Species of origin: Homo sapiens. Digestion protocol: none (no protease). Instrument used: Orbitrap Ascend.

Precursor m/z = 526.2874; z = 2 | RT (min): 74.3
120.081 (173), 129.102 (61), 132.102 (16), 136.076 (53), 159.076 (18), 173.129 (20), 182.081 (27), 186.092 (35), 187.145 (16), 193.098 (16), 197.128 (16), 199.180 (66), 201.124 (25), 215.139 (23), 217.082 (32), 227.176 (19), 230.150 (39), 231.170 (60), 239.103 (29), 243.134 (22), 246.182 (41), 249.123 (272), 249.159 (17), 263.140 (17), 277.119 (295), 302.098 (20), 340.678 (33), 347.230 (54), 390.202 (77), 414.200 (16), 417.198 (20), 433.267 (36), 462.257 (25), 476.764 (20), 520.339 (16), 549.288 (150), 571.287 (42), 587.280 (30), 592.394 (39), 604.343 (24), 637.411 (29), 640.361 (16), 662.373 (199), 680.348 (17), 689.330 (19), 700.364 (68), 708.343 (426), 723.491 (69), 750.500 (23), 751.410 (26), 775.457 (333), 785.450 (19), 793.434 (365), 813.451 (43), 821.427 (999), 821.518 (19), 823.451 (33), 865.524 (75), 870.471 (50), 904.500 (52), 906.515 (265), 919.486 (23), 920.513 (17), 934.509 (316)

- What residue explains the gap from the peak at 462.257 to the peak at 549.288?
  A residue mass of 87.032, that of serine (S), matches the observed gap of 87.031.

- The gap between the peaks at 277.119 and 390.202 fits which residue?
  The two peaks differ by 113.083; this matches leucine or isoleucine (L/I), residue mass 113.084.

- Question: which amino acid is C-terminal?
  Valine (V).

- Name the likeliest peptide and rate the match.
  #1 FEIISDTKV - 0.99

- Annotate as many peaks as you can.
  246.18  y2
347.23  y3
462.26  y4
549.29  y5
662.37  y6
775.46  y7
904.50  y8
277.12  b2
390.20  b3
249.12  a2
417.20  ISDT internal
120.08  immonium F
Looks chimeric with: GEDLRHLIV/2 at m/z 526.30, with y2 231.17, b3 302.10, b5 571.29, y5 637.41, b6 708.34, y6 750.50, b7 821.43, y7 865.52, b8 934.51